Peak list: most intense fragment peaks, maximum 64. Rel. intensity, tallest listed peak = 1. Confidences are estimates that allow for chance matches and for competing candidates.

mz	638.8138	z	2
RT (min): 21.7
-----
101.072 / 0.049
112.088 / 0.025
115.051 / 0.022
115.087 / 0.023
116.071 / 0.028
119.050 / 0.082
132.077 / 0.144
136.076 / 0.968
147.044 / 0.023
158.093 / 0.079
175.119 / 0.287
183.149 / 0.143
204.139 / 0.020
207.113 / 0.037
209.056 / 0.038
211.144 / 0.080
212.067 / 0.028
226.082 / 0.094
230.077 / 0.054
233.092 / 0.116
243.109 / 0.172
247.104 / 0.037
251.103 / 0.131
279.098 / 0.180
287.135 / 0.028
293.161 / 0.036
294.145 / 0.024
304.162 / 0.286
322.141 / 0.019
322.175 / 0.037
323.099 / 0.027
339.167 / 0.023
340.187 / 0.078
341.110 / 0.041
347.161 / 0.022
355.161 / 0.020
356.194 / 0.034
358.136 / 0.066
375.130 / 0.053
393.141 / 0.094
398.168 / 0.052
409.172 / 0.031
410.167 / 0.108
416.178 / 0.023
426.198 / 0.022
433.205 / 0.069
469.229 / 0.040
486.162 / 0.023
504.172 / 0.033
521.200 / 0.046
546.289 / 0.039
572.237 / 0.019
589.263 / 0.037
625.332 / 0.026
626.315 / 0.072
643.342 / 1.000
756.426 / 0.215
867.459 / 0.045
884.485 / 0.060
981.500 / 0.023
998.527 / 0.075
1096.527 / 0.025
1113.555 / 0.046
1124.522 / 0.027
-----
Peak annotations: 101.07 imm. Q; 112.09 imm. R-NH3; 136.08 imm. Y; 158.09 y1-NH3; 175.12 y1; 183.15 internal LP-CO; 211.14 internal LP; 230.08 internal DN; 243.11 internal NQ; 251.10 a2; 279.10 b2; 287.14 y2-NH3; 304.16 y2; 322.18 y5^2+; 340.19 internal PIE; 356.19 internal NQL; 358.14 internal DNQ; 375.13 b3-H2O; 393.14 b3; 416.18 y3-NH3; 433.21 y3; 469.23 internal PIEE; 504.17 b4-NH3; 521.20 b4; 546.29 y4; 625.33 y5-H2O; 626.32 y5-NH3; 643.34 y5; 756.43 y6; 867.46 y7-NH3; 884.49 y7; 981.50 y8-NH3; 998.53 y8; 1096.53 y9-NH3; 1113.56 y9
Candidate sequences:
1) YDNQLPIEER (secure, 99%)
Mods: none | Elemental formula: C55H85N15O20 | Calculated monoisotopic mass: 1275.6095 Da | Bond coverage: 9 of 9 | Measured neutral mass: 1275.613 Da | Residues the ladder does not order: none

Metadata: The sample was digested using trypsin. Spectra from Q Exactive.